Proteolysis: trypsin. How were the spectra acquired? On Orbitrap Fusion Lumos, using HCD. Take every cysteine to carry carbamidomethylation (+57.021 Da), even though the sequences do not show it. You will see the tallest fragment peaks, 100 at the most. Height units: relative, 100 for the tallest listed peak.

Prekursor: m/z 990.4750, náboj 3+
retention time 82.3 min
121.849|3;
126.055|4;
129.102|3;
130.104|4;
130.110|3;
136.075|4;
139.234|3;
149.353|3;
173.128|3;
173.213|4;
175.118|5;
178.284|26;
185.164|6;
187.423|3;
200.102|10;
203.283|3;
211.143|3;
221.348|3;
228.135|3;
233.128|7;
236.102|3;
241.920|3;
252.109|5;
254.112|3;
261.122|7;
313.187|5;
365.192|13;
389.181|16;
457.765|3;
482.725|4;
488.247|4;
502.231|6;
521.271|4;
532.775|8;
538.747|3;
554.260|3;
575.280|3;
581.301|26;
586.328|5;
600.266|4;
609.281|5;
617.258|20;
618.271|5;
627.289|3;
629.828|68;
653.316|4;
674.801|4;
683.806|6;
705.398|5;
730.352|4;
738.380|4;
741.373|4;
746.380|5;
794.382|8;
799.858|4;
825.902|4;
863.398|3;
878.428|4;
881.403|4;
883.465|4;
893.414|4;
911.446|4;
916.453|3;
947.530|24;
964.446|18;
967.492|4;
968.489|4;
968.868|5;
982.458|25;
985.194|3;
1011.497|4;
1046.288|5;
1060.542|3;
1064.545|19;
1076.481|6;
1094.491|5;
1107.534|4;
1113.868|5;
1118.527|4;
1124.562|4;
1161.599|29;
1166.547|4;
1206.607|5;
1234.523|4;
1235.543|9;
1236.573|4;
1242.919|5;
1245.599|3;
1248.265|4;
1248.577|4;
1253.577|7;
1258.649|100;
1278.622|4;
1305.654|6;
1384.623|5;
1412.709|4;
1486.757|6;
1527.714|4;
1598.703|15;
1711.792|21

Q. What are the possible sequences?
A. NHLPSSGTSTPSSMVDIPPPFDLACITK, probability 0.90

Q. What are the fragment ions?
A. y1-H2O = 129.102; LP internal = 211.143; b2 = 252.109; b3 = 365.192; b8-NH3++ = 389.181; b10-H2O++ = 482.725; PSSMV internal = 502.231; y4 = 521.271; y9++ = 532.775; PPPFD internal = 554.260; y5-NH3 = 575.280; y10++ = 581.301; PSSMVD internal = 617.258; b13++ = 627.289; y11++ = 629.828; b14-H2O++ = 683.806; y6 = 705.398; b8 = 794.382; b16++ = 799.858; b9-H2O = 863.398; b9 = 881.403; b10-H2O = 964.446; y8 = 967.492; y8 13C = 968.489; b10 = 982.458; y9 = 1064.545; y10 = 1161.599; b12 = 1166.547; y24-H2O++ = 1245.599; b13 = 1253.577; y11 = 1258.649; b14 = 1384.623; y13 = 1486.757; b16 = 1598.703; b17 = 1711.792

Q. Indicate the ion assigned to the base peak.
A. The signal at m/z 1258.649 is annotated y11: the last 11 residues (PPPFDLACITK), charge 1+.

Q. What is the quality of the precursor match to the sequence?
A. The error is -9.4 ppm relative to the theoretical m/z of 990.4843.

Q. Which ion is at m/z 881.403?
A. The m/z 881.403 peak is b9, meaning the first 9 residues (NHLPSSGTS), charge 1+.

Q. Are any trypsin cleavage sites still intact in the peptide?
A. No site was missed.